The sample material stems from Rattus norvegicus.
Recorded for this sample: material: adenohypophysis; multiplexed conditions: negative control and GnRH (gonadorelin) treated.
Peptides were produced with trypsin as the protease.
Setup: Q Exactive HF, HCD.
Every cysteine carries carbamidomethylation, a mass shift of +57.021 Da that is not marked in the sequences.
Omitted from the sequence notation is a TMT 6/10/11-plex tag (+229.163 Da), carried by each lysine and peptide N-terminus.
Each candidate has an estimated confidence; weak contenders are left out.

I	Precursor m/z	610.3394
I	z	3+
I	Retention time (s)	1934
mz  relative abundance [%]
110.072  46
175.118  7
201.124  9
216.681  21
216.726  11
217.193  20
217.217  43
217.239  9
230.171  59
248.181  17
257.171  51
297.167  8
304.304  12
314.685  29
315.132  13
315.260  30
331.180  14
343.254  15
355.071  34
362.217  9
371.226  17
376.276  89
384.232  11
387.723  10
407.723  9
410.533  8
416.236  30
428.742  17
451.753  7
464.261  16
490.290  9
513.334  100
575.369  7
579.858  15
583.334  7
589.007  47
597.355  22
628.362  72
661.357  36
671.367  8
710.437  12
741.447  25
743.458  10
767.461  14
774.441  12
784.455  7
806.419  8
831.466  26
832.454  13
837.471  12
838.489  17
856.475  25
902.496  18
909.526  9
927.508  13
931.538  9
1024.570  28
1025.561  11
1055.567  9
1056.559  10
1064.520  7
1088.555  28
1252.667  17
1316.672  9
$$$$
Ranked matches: {"IM[+15.9949]GNLGAADIDHK": "99%"}
Error: +2.5 ppm
Matched intensity: 66%
Backbone bonds with an ion: 11 of 12
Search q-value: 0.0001
From protein: Splicing factor 3B subunit 1 (Sf3b1, G3V7T6)
Location: 875-887
Protein's organism: Rattus norvegicus
Measured neutral mass: 1827.996 Da
Order not shown by the fragments: G3-N4
Annotated peaks:
513.334 → y2
376.276 → y1
628.362 → y3
230.171 → tag ion
257.171 → y2++
589.007 → parent-CH4SO+++
110.072 → immonium H
661.357 → b4
315.260 → a1
314.685 → y3++
1088.555 → b9
831.466 → b6
741.447 → y4
856.475 → y5
597.355 → b4-CH4SO
902.496 → b7
428.742 → y5++
371.226 → y4++
1252.667 → b11-CH4SO
464.261 → y6++
343.254 → b1
767.461 → b6-CH4SO
927.508 → y6
315.132 → internal GAAD
710.437 → b5-CH4SO
774.441 → b5
1055.567 → y8
490.290 → b2
362.217 → y4-H2O++
1316.672 → b11